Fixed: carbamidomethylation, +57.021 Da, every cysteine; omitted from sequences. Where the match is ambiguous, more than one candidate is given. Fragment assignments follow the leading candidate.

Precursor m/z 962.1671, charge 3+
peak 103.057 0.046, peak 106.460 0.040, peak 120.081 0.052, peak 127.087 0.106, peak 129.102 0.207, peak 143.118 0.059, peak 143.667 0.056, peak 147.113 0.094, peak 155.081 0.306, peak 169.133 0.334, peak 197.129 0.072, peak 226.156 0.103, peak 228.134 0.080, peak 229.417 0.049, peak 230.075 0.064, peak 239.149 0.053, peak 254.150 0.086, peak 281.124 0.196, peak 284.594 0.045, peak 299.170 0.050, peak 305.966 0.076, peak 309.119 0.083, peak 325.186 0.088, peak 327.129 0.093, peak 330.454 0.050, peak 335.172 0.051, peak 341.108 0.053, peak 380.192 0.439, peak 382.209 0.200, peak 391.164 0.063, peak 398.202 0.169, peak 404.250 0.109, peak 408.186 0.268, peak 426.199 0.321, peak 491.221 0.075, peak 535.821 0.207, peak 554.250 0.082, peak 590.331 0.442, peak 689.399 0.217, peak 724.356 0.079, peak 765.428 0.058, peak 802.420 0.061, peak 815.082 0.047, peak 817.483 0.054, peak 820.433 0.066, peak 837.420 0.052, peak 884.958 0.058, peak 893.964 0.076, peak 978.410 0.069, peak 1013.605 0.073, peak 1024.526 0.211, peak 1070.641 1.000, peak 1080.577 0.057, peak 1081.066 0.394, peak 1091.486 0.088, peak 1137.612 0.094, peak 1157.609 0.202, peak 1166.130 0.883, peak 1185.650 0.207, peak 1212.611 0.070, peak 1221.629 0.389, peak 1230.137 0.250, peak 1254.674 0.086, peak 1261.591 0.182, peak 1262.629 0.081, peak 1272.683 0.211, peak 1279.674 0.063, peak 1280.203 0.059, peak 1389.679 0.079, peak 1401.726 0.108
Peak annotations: 147.113 = y1; 404.250 = y4; 590.331 = y5; 689.399 = y6; 817.483 = y7; 1013.605 = y9; 1070.641 = y10; 535.821 = y10²⁺; 1185.650 = y11; 1272.683 = y12; 1401.726 = y13; 765.428 = y14²⁺; 893.964 = y16²⁺; 1024.526 = y18²⁺; 1081.066 = y19²⁺; 1137.612 = y20²⁺; 1166.130 = y21²⁺; 1230.137 = y22²⁺; 1279.674 = y23²⁺; 230.075 = b3; 327.129 = b4; 426.199 = b5; 554.250 = b6; 724.356 = b8; 129.102 = y1-H2O; 1254.674 = y12-H2O; 884.958 = y16-H2O²⁺; 1157.609 = y21-NH3²⁺; 1221.629 = y22-NH3²⁺; 309.119 = b4-H2O; 408.186 = b5-H2O; 820.433 = b9-NH3; 398.202 = a5; 127.087 = internal-GP-CO; 155.081 = internal-GP; 169.133 = internal-PV-CO; 197.129 = internal-PV; 228.134 = internal-VQ; 254.150 = internal-GPV; 299.170 = internal-QGI; 325.186 = internal-PVQ; 382.209 = internal-GPVQ; 391.164 = internal-NFE; 120.081 = imm. F
Possible sequences:
1. GDGPVQGIINFEQKESN(deam)GPVKVWGSIK: 0.99
Theoretical neutral mass: 2883.4767 Da
Error: +1.0 ppm
Organism: Homo sapiens

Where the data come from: Sample: Homo sapiens. Conditions of this sample: run type: fraction series; material: kidney cortex biopsy, pooled; fraction: gel slice 21. Enzymatic digestion was performed using trypsin. These spectra were measured on Q Exactive HF.